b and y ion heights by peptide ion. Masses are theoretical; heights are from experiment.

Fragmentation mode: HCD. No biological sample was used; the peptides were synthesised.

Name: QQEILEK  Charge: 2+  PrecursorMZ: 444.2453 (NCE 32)
147.113	85	y1
257.124	6	b2
276.155	67	y2
386.167	2	b3
389.239	100	y3
499.251	2	b4
502.324	34	y4
631.366	58	y5
741.378	7	b6
759.425	5	y6

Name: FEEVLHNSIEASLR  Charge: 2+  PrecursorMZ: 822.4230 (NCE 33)
175.119	20	y1
277.118	55	b2
288.203	3	y2
375.235	5	y3
406.161	74	b3
446.272	21	y4
505.229	28	b4
513.770	46	y9^2+
570.312	18	y10^2+
575.315	13	y5
618.313	6	b5
619.846	13	y11^2+
684.367	16	y12^2+
688.399	11	y6
748.889	8	y13^2+
755.372	13	b6
775.431	35	y7
869.415	6	b7
889.474	86	y8
956.447	4	b8
1026.533	100	y9
1069.531	2	b9
1139.617	52	y10
1198.574	3	b10
1238.685	8	y11
1269.611	2	b11
1356.643	1	b12
1367.728	6	y12

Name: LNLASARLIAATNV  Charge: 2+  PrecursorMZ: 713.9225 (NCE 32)
118.086	3	y1
228.134	100	b2
232.129	44	y2
333.177	18	y3
341.218	29	b3
363.716	3	b7^2+
404.214	5	y4
412.255	6	b4
420.259	6	b8^2+
475.251	3	y5
476.801	4	b9^2+
499.287	3	b5
512.319	7	b10^2+
547.838	3	b11^2+
598.362	2	b12^2+
726.426	11	b7
839.510	19	b8
857.520	4	y8
928.557	7	y9
952.594	42	b9
1015.589	26	y10
1023.631	36	b10
1086.627	28	y11
1094.668	40	b11
1195.716	23	b12
1199.711	14	y12
1309.759	4	b13
1313.754	2	y13

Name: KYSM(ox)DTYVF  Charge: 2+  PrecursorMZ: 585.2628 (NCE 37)
166.086	100	y1
265.155	16	y2
292.166	5	b2
321.134	2	b5^2+
371.657	8	b6^2+
379.198	4	b3
526.233	5	b4
641.260	15	b5
644.293	1	y5
742.308	26	b6
905.371	25	b7
1004.439	3	b8

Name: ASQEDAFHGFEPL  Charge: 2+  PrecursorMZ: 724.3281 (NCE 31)
132.102	4	y1
159.076	3	b2
229.155	100	y2
287.135	2	b3
358.197	1	y3
416.178	2	b4
472.199	2	b9^2+
531.205	1	b5
602.242	1	b6
699.346	4	y6
749.310	1	b7
846.414	2	y7
917.452	2	y8
943.390	4	b9
1032.479	5	y9
1090.459	8	b10
1161.521	6	y10
1219.501	26	b11

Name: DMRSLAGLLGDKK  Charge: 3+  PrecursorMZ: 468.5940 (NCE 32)
138.108	2	y2^2+
147.113	13	y1
224.132	2	y4^2+
275.208	51	y2
280.674	21	y5^2+
302.150	2	b5^2+
337.216	4	y6^2+
337.668	1	b6^2+
365.727	6	y7^2+
366.179	4	b7^2+
390.235	5	y3
401.245	6	y8^2+
403.176	4	b3
422.721	1	b8^2+
447.256	75	y4
490.208	10	b4
560.340	68	y5
579.354	2	y11^2+
603.292	25	b5
673.424	7	y6
674.329	15	b6
730.446	23	y7
731.350	100	b7
801.483	6	y8
844.435	52	b8
957.519	1	b9
1129.567	2	b11

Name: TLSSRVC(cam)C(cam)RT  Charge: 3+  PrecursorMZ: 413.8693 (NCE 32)
215.139	3	b2
436.197	1	y3
469.718	5	y7^2+
513.234	100	y8^2+
560.771	4	b9^2+
569.776	17	y9^2+
596.228	5	y4
695.296	5	y5